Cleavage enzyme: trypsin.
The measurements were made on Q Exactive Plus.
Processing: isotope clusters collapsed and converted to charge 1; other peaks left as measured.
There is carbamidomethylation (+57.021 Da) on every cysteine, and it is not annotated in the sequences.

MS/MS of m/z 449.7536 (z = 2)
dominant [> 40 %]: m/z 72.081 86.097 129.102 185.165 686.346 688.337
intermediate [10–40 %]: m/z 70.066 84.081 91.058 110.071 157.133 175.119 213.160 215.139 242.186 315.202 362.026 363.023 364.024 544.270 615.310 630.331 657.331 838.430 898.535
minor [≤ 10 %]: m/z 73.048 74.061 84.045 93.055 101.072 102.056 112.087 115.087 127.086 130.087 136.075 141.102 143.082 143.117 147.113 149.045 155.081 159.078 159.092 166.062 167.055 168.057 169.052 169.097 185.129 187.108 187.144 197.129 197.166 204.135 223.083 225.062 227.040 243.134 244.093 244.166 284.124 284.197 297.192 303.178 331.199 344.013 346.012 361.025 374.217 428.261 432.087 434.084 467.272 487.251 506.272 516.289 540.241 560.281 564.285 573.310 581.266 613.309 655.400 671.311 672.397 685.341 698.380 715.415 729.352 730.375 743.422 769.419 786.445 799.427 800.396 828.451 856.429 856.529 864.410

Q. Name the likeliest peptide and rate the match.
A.
  VLAAGGDPAK	firm

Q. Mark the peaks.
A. y1 147.11 | y3 315.20 | y5 487.25 | y6 544.27 | y7 615.31 | y8 686.35 | y9 799.43 | b2 213.16 | b3 284.20 | y1-H2O 129.10 | y1-NH3 130.09 | y3-H2O 297.19 | a2 185.17 | int AA-CO 115.09 | int PA-CO 141.10 | int AA 143.08 | int LA-CO 157.13 | int PA 169.10 | int LA 185.13 | int DPA 284.12 | imm(P) 70.07 | imm(V) 72.08 | imm(K-NH3) 84.08 | imm(L/I) 86.10